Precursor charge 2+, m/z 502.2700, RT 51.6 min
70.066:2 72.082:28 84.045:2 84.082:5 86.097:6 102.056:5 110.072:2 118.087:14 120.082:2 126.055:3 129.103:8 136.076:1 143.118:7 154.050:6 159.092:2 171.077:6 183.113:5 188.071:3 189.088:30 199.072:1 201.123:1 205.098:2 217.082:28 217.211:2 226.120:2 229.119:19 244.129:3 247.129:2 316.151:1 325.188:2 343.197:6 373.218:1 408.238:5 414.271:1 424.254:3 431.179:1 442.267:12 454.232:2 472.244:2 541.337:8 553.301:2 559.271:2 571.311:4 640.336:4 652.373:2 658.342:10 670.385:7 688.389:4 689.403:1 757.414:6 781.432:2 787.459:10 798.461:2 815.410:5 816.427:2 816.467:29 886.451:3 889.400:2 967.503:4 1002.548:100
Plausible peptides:
1) SEVDKVVEV | almost certain
PTMs: none
Calculated mass: 1002.5233 Da
Precursor mass error: +2.1 ppm
Explained intensity: 45%
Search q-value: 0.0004
From protein: Deubiquitinase MYSM1 (MYSM1, Q5VVJ2)
Location: 607-615
Precursor neutral mass: 1002.525 Da
Explained peaks:
70.066 2 none
72.082 28 imm V
84.045 2 imm E-H2O
84.082 5 imm K-NH3
86.097 6 none
102.056 5 imm E
110.072 2 none
118.087 14 y1
120.082 2 none
126.055 3 none
129.103 8 none
136.076 1 none
143.118 7 none
154.050 6 none
159.092 2 none
171.077 6 none
183.113 5 none
188.071 3 none
189.088 30 a2
199.072 1 b2-H2O
201.123 1 none
205.098 2 none
217.082 28 b2
217.211 2 none
226.120 2 none
229.119 19 y2-H2O
244.129 3 none
247.129 2 y2
316.151 1 b3
325.188 2 none
343.197 6 VDK internal
373.218 1 none
408.238 5 none
414.271 1 none
424.254 3 none
431.179 1 b4
442.267 12 VDKV internal
454.232 2 none
472.244 2 EVDK internal
541.337 8 none
553.301 2 none
559.271 2 b5
571.311 4 none
640.336 4 b6-H2O
652.373 2 none
658.342 10 b6
670.385 7 y6-H2O
688.389 4 y6
689.403 1 none
757.414 6 b7
781.432 2 none
787.459 10 y7
798.461 2 none
815.410 5 none
816.427 2 none
816.467 29 none
886.451 3 b8
889.400 2 none
967.503 4 none
1002.548 100 none

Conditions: Source species: Homo sapiens. Sample conditions: extract: MHC class I immunoprecipitated peptides. Measurement was carried out with no protease digestion. MS used: orbitrap.